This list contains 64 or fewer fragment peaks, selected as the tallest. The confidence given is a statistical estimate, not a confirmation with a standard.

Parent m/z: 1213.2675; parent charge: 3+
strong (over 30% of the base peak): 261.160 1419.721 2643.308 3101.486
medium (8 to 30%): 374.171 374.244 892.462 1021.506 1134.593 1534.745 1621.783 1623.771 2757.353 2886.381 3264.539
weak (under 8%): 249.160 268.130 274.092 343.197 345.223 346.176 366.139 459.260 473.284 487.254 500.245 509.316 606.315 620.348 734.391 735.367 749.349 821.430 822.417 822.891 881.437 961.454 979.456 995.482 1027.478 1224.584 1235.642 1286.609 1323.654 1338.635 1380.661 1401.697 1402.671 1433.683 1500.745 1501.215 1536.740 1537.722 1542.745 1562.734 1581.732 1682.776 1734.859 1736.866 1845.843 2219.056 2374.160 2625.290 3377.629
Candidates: unidentified
Observed mass: 3636.781 Da

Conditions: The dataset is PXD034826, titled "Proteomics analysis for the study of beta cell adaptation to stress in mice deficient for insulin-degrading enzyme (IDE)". Material from Mus musculus was analysed. Conditions of this sample: strain: NOD; material: pancreatic islets. For digestion, trypsin was used. The instrument was timsTOF. The software merged each recognised isotope cluster into one peak at charge 1.